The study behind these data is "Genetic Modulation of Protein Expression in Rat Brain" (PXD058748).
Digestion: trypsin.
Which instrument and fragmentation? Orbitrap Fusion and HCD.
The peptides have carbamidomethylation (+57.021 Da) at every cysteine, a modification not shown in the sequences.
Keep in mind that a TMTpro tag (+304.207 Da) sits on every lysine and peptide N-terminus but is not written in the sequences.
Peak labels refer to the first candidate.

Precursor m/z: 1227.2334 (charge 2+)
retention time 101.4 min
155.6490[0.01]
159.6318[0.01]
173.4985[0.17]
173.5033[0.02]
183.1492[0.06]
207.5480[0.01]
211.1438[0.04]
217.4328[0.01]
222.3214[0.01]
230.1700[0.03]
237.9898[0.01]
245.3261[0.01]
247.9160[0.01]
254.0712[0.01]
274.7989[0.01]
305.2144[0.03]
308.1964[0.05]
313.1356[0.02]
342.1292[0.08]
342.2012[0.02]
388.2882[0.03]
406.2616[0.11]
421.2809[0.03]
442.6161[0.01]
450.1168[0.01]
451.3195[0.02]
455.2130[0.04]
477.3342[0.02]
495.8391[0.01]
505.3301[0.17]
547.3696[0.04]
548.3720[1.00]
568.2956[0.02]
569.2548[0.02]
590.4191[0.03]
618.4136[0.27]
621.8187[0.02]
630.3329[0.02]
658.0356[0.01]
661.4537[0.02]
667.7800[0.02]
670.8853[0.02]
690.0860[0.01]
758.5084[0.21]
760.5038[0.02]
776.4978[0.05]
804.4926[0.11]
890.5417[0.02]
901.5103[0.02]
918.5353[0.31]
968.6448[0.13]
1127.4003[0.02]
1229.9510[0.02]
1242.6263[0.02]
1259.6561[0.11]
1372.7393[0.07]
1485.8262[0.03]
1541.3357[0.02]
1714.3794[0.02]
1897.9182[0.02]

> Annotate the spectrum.
451.3195	y1 +K
548.3720	y2 +P
661.4537	y3 +I
758.5084	y4 +P
968.6448	y6 +PL
406.2616	b1 +T
505.3301	b2 +V
618.4136	b3 +L
804.4926	b4 +W
918.5353	b5 +N
1259.6561	b8 +PED
1372.7393	b9 +L
1485.8262	b10 +I
901.5103	b5-NH3
1242.6263	b8-NH3
477.3342	a2
590.4191	a3
776.4978	a4
890.5417	a5
183.1492	IP-CO internal
211.1438	IP internal
308.1964	PLP internal
342.1292	PED internal
342.2012	DLI internal
421.2809	IPLP internal
455.2130	PEDL internal
568.2956	PEDLI internal
305.2144	intact tag

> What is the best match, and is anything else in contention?
TVLWNPEDLIPLPIPK (secure, 99%)

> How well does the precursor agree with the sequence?
Referenced to the computed m/z of 1227.2368, the error is -2.8 ppm.

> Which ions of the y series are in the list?
y1, y2, y3, y4 and y6.